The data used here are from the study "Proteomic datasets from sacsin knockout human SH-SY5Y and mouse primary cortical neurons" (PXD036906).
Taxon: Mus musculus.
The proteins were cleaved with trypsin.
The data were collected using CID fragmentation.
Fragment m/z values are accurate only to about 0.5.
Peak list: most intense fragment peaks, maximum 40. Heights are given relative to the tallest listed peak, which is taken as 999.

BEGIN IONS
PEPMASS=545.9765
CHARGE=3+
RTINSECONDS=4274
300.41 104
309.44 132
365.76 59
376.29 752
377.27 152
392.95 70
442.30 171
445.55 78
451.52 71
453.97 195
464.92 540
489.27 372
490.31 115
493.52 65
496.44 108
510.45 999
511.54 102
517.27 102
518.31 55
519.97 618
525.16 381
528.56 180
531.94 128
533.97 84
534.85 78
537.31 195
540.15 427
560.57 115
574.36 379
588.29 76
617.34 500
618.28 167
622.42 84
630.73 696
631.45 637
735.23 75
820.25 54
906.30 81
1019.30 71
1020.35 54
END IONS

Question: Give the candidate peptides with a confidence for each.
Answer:
- [+229.1629]-ESVSNC[+57.0215]IQLK[+229.1629]	confident

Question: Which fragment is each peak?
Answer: [(510.45, "b7(2+)"), (376.29, "y1"), (630.73, "b9(2+)"), (617.34, "y3"), (540.15, "prec-H2O(3+)"), (574.36, "b8(2+)"), (489.27, "y2"), (537.31, "y7-H2O(2+)"), (453.97, "b6(2+)"), (618.28, "y3 iso1"), (377.27, "y1 iso1"), (309.44, "y3(2+)"), (490.31, "y2 iso1"), (517.27, "a3"), (906.30, "b6"), (1019.30, "b7"), (365.76, "y4(2+)"), (1020.35, "b7 iso1")]

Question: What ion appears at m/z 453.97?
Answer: m/z 453.97 is identified as b6(2+), representing the first 6 residues (ESVSNC), charge 2+.

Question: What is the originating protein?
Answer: Malignant T-cell-amplified sequence 2 (Mcts2, Q9CQ21), residues 9 to 18.

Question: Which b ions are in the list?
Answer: b6, b7, b8 and b9.

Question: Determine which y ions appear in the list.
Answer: y1, y2, y3 and y4.